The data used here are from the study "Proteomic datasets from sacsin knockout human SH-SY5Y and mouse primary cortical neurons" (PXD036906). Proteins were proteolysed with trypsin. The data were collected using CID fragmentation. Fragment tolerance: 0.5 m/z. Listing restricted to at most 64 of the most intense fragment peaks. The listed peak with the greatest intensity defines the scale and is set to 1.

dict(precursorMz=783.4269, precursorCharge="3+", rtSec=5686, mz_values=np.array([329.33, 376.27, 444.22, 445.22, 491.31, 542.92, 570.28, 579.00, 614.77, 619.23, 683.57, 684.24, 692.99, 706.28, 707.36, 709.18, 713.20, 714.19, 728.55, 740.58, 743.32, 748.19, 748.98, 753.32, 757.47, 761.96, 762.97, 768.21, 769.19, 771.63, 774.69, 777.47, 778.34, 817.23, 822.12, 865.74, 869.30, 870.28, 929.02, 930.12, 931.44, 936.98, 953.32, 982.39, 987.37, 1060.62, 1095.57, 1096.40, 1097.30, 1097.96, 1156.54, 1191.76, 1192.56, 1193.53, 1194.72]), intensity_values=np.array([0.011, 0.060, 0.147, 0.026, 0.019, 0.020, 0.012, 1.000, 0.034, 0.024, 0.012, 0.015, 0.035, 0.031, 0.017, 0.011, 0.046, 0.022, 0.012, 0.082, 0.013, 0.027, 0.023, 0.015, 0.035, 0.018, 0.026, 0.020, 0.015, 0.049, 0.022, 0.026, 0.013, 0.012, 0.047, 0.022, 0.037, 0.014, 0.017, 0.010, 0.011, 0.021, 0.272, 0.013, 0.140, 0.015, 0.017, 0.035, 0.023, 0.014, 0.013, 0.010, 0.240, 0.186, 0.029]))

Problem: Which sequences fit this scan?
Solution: (tmt)-VDARPC(cam)IDPLLYSQDK(tmt)
Match confidence: confident, 99%

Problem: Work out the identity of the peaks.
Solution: 376.27 = y1 | 619.23 = y3 | 706.28 = y4 | 869.30 = y5 | 1192.56 = y8 | 953.32 = y14++ | 444.22 = b2 | 1156.54 = b8 | 579.00 = b8++ | 740.58 = b11++ | 822.12 = b12++ | 987.37 = b15++ | 777.47 = precursor-H2O+++ | 445.22 = b2 M+1 | 707.36 = y4 M+1 | 870.28 = y5 M+1 | 1193.53 = y8 M+1

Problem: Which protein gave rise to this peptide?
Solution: GDP-fucose protein O-fucosyltransferase 2 (Pofut2, Q8VHI3), residues 156 to 171.

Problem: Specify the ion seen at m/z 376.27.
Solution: The peak at m/z 376.27 belongs to y1, i.e. the last residue (K), charge 1+.

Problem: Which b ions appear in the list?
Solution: b2, b8, b11, b12 and b15.

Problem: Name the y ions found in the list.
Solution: y1, y3, y4, y5, y8 and y14.